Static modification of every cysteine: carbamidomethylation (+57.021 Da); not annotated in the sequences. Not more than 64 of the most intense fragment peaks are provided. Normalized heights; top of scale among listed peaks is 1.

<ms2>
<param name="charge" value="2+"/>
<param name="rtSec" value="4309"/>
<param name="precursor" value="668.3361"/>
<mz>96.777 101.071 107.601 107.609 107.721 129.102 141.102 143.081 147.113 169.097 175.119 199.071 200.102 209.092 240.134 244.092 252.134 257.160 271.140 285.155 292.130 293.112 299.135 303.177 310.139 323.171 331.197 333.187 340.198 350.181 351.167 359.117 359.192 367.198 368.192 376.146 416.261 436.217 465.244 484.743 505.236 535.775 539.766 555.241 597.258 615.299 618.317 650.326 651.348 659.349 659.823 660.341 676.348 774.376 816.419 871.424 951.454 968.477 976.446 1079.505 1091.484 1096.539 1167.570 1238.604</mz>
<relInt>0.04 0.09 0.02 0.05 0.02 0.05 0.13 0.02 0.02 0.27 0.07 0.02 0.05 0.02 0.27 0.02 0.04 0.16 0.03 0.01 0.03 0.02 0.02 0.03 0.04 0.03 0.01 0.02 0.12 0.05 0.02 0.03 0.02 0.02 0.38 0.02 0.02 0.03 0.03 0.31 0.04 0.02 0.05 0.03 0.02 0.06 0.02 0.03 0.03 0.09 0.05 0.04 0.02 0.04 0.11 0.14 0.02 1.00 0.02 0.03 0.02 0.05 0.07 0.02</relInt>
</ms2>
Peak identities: 175.119 is y1 +R, 303.177 is y2 +Q, 416.261 is y3 +I, 659.349 is y5 +NE, 774.376 is y6 +D, 871.424 is y7 +P, 436.217 is y7 2+, 968.477 is y8 +P, 484.743 is y8 2+, 1096.539 is y9 +Q, 1167.570 is y10 +A, 1238.604 is y11 +A, 169.097 is b2 +PA, 240.134 is b3 +A, 368.192 is b4 +Q, 465.244 is b5 +P, 951.454 is y8-NH3, 1079.505 is y9-NH3, 539.766 is y9-H2O 2+, 350.181 is b4-H2O, 351.167 is b4-NH3, 141.102 is a2, 340.198 is a4, 659.823 is p-NH3 2+, 143.081 is int AA, 200.102 is int AQ, 244.092 is int NE, 271.140 is int AAQ, 310.139 is int PPD, 323.171 is int QPP, 359.117 is int DNE, 101.071 is Q immonium
Proposed sequence: PAAQPPDNEIQR
Confidence in the match: confident
Also possible: none
Modifications: none
Formula: C56H90N18O20
Cleavages seen: 10 of 11
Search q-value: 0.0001

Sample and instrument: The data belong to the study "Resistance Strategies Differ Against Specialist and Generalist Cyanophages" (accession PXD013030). The sample: organism: Synechococcus; treatment: cyanophage infection. The digestion used trypsin. Note that the data were acquired on Q Exactive with HCD fragmentation.